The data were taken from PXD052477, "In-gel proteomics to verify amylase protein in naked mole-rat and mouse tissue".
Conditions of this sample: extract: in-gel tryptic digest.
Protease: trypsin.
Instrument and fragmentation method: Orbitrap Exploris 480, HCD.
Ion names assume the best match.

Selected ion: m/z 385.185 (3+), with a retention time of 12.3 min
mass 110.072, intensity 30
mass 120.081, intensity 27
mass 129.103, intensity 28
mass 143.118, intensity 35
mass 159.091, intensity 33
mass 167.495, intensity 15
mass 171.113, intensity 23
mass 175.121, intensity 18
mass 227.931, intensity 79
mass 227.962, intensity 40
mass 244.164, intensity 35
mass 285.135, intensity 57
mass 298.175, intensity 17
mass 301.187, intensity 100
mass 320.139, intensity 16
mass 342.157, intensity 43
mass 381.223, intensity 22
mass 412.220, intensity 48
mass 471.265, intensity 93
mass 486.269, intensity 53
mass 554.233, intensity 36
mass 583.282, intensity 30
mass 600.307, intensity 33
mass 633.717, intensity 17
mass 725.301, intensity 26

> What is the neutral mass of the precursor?
The m/z less the proton mass (1.00728), all multiplied by 3, is 1152.533 Da.

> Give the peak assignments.
110.07  Imm-H
120.08  Imm-F
129.10  y(1)-H2O
244.16  y(2)
285.14  b(2)
301.19  y(3)
342.16  b(3)
412.22  y(4)-NH3
486.27  y(5)
554.23  b(5)
583.28  y(6)-NH3
600.31  y(6)
725.30  b(7)

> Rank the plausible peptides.
FHGPDNGQGPK (confident)

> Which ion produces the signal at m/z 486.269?
m/z 486.269 is identified as y(5), representing the last 5 residues (GQGPK), charge 1+.

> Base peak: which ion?
The peak at m/z 301.187 is the ion y(3), which here means the last 3 residues (GPK), charge 1+.